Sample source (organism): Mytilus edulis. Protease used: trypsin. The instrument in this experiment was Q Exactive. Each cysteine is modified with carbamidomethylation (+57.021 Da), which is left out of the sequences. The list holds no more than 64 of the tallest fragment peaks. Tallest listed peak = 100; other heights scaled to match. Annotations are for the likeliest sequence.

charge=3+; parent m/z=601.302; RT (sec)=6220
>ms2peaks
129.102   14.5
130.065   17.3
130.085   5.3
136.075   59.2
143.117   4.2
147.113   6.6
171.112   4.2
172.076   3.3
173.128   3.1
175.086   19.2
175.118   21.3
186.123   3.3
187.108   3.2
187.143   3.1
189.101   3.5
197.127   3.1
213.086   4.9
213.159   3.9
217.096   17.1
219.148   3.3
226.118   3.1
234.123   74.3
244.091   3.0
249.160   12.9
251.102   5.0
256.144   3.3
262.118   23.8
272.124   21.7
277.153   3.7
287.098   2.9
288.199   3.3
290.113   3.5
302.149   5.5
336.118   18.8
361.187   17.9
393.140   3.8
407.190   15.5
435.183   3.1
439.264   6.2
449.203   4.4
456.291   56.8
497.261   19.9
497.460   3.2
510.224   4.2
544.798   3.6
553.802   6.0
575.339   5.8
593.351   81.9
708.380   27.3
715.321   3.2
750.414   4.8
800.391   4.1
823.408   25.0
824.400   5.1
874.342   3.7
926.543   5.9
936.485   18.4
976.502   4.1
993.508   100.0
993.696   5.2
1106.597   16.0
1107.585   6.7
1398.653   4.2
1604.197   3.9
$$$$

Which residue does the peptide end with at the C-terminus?
R, arginine.

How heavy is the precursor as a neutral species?
1800.884 Da, found by subtracting 1.00728 from the m/z and multiplying the difference by 3.

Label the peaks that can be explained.
- y1 +R, 175.118
- y2 +L, 288.199
- y4 +PA, 456.291
- y5 +H, 593.351
- y6 +D, 708.380
- y7 +D, 823.408
- y8 +L, 936.485
- y9 +G, 993.508
- y9²⁺, 497.261
- y10 +I, 1106.597
- y10²⁺, 553.802
- b2 +NF, 262.118
- b3 +V, 361.187
- y4-NH3, 439.264
- y9-NH3, 976.502
- y10-H2O²⁺, 544.798
- a2, 234.123
- internal-IG-CO, 143.117
- internal-IG, 171.112
- internal-YI-CO, 249.160
- internal-VGD, 272.124
- internal-YI, 277.153
- internal-GDY, 336.118
- internal-GDYI, 449.203
- Imm-Y, 136.075

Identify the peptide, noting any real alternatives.
NFVGDYIGLDDHPALR
Est. probability: 99%
Alternatives: nothing close

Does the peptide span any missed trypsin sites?
No site was missed.

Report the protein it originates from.
MYO1 (MEDL_23864, A0A8S3RKM6), residues 673 to 688.

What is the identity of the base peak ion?
m/z: 993.508 | Ion: y9 | Description: the last 9 residues (GLDDHPALR), charge 1+

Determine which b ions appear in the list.
b2 and b3.